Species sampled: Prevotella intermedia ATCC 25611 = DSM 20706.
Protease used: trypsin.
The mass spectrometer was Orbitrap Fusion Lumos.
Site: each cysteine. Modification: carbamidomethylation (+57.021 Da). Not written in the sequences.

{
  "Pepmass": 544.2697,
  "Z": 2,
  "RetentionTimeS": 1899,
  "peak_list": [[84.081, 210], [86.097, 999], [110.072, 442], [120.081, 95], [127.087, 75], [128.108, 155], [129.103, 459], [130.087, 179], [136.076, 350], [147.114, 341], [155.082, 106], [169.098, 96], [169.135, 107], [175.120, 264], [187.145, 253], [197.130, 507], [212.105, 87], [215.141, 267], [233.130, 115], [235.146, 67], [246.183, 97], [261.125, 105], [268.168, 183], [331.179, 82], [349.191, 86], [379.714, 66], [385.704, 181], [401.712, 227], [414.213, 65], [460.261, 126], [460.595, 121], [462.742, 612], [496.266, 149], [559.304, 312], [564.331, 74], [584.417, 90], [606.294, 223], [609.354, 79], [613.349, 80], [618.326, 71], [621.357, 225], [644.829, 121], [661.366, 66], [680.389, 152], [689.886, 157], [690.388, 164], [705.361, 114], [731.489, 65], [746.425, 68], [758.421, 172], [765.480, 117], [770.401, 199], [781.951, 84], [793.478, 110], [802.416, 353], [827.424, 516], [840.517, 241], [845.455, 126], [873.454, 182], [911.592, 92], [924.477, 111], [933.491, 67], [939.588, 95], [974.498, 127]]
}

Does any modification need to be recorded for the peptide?
No, none.

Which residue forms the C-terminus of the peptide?
It is arginine (R).

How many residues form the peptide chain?
Its length is 9 residues.

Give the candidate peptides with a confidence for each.
YPGPNPWTR [confident, 98%]

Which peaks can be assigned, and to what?
175.120 = y1, 559.304 = y4, 770.401 = y6, 385.704 = y6^2+, 827.424 = y7, 414.213 = y7^2+, 924.477 = y8, 462.742 = y8^2+, 261.125 = b2, 233.130 = a2, 136.076 = imm Y
Probable co-eluting peptide: RPAGNIAIHNDELILVGGRR (4+), giving 496.266 = b5, 609.354 = b6, 680.389 = b7, 793.478 = b8